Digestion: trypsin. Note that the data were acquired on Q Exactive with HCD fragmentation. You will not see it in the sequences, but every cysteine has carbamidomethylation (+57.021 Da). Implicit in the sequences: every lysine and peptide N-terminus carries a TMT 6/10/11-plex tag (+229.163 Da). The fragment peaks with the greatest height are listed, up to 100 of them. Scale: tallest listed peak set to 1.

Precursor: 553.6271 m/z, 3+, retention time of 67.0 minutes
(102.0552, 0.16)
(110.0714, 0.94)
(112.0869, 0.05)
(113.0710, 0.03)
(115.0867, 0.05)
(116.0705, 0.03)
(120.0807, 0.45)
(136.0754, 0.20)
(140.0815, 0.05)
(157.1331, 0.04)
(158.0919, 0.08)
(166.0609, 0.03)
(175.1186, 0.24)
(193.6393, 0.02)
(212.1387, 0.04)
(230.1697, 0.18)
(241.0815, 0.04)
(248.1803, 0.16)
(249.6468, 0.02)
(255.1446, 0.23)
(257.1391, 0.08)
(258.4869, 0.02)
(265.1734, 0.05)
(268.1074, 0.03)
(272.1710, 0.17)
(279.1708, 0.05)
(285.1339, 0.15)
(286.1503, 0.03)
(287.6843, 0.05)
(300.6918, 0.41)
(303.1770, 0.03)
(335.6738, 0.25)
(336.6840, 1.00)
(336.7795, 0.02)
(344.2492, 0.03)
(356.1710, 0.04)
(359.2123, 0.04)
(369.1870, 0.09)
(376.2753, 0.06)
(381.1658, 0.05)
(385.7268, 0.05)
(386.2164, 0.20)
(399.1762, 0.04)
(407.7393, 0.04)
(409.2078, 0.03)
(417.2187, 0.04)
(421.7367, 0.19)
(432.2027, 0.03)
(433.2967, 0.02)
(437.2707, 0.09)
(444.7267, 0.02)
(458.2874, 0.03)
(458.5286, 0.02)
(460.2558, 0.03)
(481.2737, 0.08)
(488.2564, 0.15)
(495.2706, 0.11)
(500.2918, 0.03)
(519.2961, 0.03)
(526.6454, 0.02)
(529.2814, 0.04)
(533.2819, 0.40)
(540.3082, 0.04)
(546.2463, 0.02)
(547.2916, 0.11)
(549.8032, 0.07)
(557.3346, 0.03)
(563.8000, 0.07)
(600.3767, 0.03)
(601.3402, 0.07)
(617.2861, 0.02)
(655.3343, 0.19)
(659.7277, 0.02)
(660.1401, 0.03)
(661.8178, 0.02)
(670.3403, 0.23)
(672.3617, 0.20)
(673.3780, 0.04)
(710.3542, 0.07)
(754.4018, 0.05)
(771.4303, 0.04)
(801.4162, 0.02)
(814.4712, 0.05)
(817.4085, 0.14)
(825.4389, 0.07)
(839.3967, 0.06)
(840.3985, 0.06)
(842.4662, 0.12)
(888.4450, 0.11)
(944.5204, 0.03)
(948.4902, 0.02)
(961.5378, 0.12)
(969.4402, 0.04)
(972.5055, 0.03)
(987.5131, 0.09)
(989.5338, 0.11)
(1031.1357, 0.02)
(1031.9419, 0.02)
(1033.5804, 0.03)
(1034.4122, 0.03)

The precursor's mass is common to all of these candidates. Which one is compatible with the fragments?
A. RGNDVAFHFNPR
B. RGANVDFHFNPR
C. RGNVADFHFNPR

The answer is RGNDVAFHFNPR, option A.

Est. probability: 99%
Identified fragments: 175.1186 = y1; 272.1710 = y2; 386.2164 = y3; 533.2819 = y4; 670.3403 = y5; 335.6738 = y5²⁺; 817.4085 = y6; 409.2078 = y6²⁺; 888.4450 = y7; 444.7267 = y7²⁺; 987.5131 = y8; 193.6393 = b1²⁺; 557.3346 = b3; 279.1708 = b3²⁺; 672.3617 = b4; 336.6840 = b4²⁺; 771.4303 = b5; 842.4662 = b6; 421.7367 = b6²⁺; 989.5338 = b7; 495.2706 = b7²⁺; 563.8000 = b8²⁺; 158.0919 = y1-NH3; 255.1446 = y2-NH3; 369.1870 = y3-NH3; 540.3082 = b3-NH3; 655.3343 = b4-NH3; 754.4018 = b5-NH3; 825.4389 = b6-NH3; 972.5055 = b7-NH3; 814.4712 = a6; 961.5378 = a7; 257.1391 = internal FH-CO; 285.1339 = internal FH; 356.1710 = internal AFH; 399.1762 = internal HFN; 432.2027 = internal FHF; 546.2463 = internal FHFN; 110.0714 = imm. H; 112.0869 = imm. R-NH3; 120.0807 = imm. F; 230.1697 = cleaved tag